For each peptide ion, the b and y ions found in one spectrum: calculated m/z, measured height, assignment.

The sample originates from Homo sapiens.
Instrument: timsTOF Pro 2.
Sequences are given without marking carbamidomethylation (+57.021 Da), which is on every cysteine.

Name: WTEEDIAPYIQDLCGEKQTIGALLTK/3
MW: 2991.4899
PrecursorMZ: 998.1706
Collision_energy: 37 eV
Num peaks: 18
288.134 64 b2
417.177 74 b3
546.219 83 b4
661.246 38 b5
709.887 63 y13++
766.429 76 y14++
774.330 48 b6
823.943 15 y15++
845.368 37 b7
887.972 37 y16++
1074.572 71 y19++
1110.091 100 y20++
1166.633 38 y21++
1224.146 63 y22++
1288.667 48 y23++
1353.189 71 y24++
1403.713 41 y25++
1531.851 6 y14

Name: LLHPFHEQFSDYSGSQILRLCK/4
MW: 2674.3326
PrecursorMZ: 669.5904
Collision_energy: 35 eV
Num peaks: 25
364.234 69 b3
501.761 84 b8++
537.808 69 y9++
576.329 61 y4
581.324 73 y10++
618.812 100 b10++
662.856 80 y11++
676.325 66 b11++
689.413 78 y5
720.369 58 y12++
745.414 81 b6
757.857 72 b12++
763.885 39 y13++
802.497 41 y6
873.400 64 b15++
874.457 69 b7
930.555 33 y7
965.970 35 y16++
1017.587 41 y8
1074.609 38 y9
1108.034 10 y18++
1156.560 63 y19++
1161.641 45 y10
1324.704 49 y11
1439.731 31 y12

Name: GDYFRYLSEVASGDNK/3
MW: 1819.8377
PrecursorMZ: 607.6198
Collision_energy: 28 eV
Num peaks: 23
261.156 50 y2
345.674 39 y7++
410.196 49 y8++
433.204 28 y4
458.222 39 b7++
520.236 100 y5
566.259 34 b9++
591.273 65 y6
615.793 37 b10++
639.289 3 b5
651.312 19 b11++
690.342 45 y7
743.370 35 y13++
802.352 50 b6
819.384 26 y8
824.902 72 y14++
906.416 50 y9
915.436 25 b7
1002.468 14 b8
1019.500 30 y10
1131.510 47 b9
1230.579 17 b10
1301.616 27 b11

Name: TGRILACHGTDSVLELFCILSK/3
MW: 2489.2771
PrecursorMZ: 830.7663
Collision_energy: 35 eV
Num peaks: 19
347.229 84 y3
534.274 55 b10++
591.788 100 b11++
620.344 32 y5
635.304 60 b12++
684.838 75 b13++
741.380 85 b14++
767.412 82 y6
805.901 86 b15++
859.943 56 y15++
862.443 56 b16++
880.496 24 y7
909.472 55 b8
935.978 61 b17++
1009.539 17 y8
1122.623 69 y9
1182.568 35 b11
1221.691 35 y10
1581.819 67 y14

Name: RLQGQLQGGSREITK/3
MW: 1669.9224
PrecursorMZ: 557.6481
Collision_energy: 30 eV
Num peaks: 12
395.725 37 y7++
398.251 52 b3
424.235 46 y8++
455.272 53 b4
583.331 100 b5
637.347 25 y12++
646.388 47 y5
696.415 52 b6
712.392 60 b13++
762.916 71 b14++
847.463 34 y8
975.522 31 y9

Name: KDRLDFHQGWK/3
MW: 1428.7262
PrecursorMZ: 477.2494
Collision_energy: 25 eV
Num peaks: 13
328.169 46 y5++
400.230 38 b3
401.703 100 y6++
456.738 58 b7++
518.272 30 y4
520.767 47 b8++
549.278 53 b9++
628.341 47 b5
642.318 41 b10++
651.323 66 y10++
655.331 23 y5
775.410 26 b6
912.469 22 b7